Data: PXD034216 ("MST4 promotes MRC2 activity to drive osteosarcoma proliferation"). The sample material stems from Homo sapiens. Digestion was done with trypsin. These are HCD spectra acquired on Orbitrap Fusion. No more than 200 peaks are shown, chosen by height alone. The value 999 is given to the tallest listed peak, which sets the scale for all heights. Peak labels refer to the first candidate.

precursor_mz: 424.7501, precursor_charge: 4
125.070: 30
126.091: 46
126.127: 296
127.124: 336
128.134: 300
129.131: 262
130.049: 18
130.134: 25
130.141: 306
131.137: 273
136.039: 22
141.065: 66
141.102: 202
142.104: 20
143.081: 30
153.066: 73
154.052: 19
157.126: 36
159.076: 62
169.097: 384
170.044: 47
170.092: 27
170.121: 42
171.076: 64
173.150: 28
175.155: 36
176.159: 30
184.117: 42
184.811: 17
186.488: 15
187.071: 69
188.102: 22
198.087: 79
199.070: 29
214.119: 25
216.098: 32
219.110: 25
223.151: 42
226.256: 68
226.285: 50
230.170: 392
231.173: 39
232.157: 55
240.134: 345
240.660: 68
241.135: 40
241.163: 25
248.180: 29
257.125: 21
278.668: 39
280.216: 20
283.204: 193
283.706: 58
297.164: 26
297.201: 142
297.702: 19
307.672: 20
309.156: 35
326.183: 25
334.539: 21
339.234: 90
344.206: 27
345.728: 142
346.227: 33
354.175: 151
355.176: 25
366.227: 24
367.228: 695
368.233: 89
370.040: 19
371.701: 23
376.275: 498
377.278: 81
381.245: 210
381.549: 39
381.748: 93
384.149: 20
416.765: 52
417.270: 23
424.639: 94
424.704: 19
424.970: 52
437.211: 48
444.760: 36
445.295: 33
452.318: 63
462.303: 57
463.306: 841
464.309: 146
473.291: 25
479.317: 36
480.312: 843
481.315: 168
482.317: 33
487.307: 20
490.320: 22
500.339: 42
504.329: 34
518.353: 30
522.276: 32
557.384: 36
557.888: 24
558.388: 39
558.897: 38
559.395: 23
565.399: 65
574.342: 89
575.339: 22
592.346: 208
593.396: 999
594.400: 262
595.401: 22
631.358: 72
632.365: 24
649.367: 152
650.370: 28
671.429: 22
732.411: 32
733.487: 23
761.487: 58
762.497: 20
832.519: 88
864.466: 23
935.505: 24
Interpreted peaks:
593.396: b3
480.312: b2
463.306: y2
367.228: b1
376.275: y1
230.170: cleaved tag
169.097: PA internal
240.134: PAA internal
127.124: tag reporter
130.141: tag reporter
128.134: tag reporter
126.127: tag reporter
131.137: tag reporter
594.400: b3 iso1
129.131: tag reporter
381.245: b5^2
592.346: y3
141.102: PA-28 internal
481.315: b2 iso1
649.367: y4
354.175: PAAN internal
464.309: y2 iso1
345.728: b4^2
297.201: b3^2
381.748: b5^2 iso1
339.234: a1
368.233: b1 iso1
574.342: y3-18
832.519: b6
377.278: y1 iso1
198.087: NT-18 internal
631.358: y4-18
187.071: GE internal
240.660: b2^2
141.065: TG-18 internal
565.399: a3
452.318: a2
159.076: TG internal
761.487: b5
462.303: b2-18
232.157: y2^2
416.765: b6^2
184.117: b1^2
223.151: y2-18^2
241.135: PAA internal iso1
231.173: cleaved tag iso1
346.227: b4^2 iso1
445.295: y2-18
482.317: b2 iso2
216.098: NT internal
732.411: y5-18
143.081: AA internal
650.370: y4 iso1
130.134: tag reporter
241.163: b2^2 iso1
355.176: PAAN internal iso1
632.365: y4-18 iso1
935.505: y7
864.466: y6
417.270: b6^2 iso1
733.487: a5
595.401: b3 iso2
188.102: NT-28 internal
257.125: AAN internal
142.104: PA-28 internal iso1
762.497: b5 iso1
297.702: b3^2 iso1
Plausible peptides:
- [TMT6plex]-HLIPAANTGESK[TMT6plex] 99%
Calculated monoisotopic mass: 1694.9721 Da
Matched intensity: 84%
Bonds covered: 10 of 11
Protein match: 14-3-3 protein epsilon (YWHAE, P62258)
Precursor neutral mass: 1694.971 Da
Residues whose order the peaks leave open: N7-T8